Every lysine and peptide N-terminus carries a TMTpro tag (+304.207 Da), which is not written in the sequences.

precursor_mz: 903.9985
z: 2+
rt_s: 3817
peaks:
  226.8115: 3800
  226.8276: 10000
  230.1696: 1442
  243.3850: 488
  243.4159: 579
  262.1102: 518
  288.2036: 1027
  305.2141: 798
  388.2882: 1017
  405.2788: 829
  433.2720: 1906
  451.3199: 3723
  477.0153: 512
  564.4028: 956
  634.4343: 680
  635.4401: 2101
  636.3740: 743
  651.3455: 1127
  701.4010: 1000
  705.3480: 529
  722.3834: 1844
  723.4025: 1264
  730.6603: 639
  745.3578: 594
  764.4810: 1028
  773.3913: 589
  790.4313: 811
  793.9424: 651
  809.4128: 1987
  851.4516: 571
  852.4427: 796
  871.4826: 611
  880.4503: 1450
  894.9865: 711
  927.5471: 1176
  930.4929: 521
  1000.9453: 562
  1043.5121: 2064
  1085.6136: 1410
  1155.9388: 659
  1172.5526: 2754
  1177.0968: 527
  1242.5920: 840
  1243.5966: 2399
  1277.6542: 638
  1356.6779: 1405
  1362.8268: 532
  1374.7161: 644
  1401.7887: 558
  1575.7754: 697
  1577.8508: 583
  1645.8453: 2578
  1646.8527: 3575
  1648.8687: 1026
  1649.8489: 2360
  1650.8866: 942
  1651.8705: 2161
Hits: {"QSMASAYEAIK": "99%"}
Modified residues: only the fixed ones
Formula: C67[13C]14H133N15[15N]4O24S
Error: -1.0 ppm
Matched intensity: 40%
Cleavages seen: 9 of 10
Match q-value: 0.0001
From protein: Probable cytosol aminopeptidase (pepA, Q6MH10)
Protein positions: 91-101
Organism: Bdellovibrio bacteriovorus
Measured neutral mass: 1805.982 Da
Ion assignments: 451.3199 = y1, 1172.5526 = b8, 1243.5966 = b9, 635.4401 = y3, 1043.5121 = b7, 809.4128 = b5, 433.2720 = b1, 722.3834 = b4, 880.4503 = b6, 1085.6136 = y7, 1356.6779 = b10, 927.5471 = y5, 651.3455 = b3, 764.4810 = y4, 564.4028 = y2, 405.2788 = a1, 305.2141 = cleaved tag, 894.9865 = precursor-18(2+), 1374.7161 = y10, 705.3480 = b4-17

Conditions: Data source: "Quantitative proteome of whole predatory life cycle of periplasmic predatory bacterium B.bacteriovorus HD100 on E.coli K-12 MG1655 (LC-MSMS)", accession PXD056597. This one is from Bdellovibrio bacteriovorus HD100. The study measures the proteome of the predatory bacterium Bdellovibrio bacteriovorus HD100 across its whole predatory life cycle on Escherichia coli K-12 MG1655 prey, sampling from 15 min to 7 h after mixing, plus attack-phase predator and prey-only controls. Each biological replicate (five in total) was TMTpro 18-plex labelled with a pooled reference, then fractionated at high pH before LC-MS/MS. The sample: strain: HD100 and K-12 MG1655; material: cell pellet; genotype: wild type; medium: Ca/HEPES buffer. Protease used: trypsin. The instrument used was Orbitrap Fusion Lumos.